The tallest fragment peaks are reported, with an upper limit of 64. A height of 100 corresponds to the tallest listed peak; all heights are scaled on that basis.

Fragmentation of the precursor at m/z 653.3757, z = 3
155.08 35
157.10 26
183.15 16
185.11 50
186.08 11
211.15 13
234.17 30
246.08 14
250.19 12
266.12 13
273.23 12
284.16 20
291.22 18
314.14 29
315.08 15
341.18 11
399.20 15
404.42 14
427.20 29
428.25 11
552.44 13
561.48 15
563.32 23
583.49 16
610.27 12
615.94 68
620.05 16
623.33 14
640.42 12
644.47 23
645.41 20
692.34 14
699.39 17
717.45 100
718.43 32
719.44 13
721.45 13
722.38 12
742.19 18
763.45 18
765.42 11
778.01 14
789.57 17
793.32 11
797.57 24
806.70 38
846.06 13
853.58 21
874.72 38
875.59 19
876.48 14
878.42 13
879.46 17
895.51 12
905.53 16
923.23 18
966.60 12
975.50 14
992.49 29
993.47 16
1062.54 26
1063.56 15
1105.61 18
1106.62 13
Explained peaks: y1 155.08; y2 291.22; y6 717.45; y7 853.58; y8 966.60; y11^2 620.05; y13^2 742.19; y14^2 806.70; y15^2 874.72; y16^2 923.23; y16^3 615.94; b2 211.15; b8 878.42; b9 992.49; b10 1105.61; b14^2 778.01; y2-18 273.23; a2 183.15; a6 692.34; y3 or b7^2 404.42; y6 13C 718.43; b9 13C 993.47; b10 13C 1106.62
Match: LPK(+8.01)EEDSANLK(+8.01)PSELK(+8.01)K(+8.01) [99%]
PTMs: a heavy SILAC label on K3, a heavy SILAC label on K11, a heavy SILAC label on K16 and a heavy SILAC label on K17 | Precursor mass error: +0.8 ppm | Cleavages seen: 12 of 16

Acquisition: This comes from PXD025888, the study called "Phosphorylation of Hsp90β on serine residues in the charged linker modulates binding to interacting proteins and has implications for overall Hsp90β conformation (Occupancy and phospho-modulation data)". The sample material stems from Homo sapiens. The spectra were recorded on Orbitrap Fusion. Low-resolution MS/MS; allow 0.5 m/z on fragment masses.